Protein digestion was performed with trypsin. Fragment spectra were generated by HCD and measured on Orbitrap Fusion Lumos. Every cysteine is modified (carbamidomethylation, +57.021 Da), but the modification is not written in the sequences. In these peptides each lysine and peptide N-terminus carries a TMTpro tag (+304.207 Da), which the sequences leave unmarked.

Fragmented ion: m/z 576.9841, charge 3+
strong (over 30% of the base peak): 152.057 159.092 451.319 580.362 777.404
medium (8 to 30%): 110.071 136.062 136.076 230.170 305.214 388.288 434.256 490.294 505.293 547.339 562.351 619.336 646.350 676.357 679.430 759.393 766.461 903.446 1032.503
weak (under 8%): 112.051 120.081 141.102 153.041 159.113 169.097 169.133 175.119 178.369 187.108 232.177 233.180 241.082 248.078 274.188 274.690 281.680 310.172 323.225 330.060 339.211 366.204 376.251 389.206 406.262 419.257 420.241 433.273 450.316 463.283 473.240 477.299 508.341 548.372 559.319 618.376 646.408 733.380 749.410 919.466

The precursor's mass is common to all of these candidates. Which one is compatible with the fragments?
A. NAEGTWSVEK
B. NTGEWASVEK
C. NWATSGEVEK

Answer: A, NAEGTWSVEK. b and y ions matched: 9 for A, 5 for B and 4 for C.

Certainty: 99%
Peak annotations: {"159.092": "immonium W", "159.113": "int(SV-28)", "169.097": "int(SV-18)", "187.108": "int(SV)", "281.680": "y2-18^2", "305.214": "whole tag", "419.257": "b1", "451.319": "y1", "490.294": "b2", "562.351": "y2-18", "580.362": "y2", "619.336": "b3", "676.357": "b4", "679.430": "y3", "749.410": "a5", "759.393": "b5-18", "766.461": "y4", "777.404": "b5", "1032.503": "b7-18"}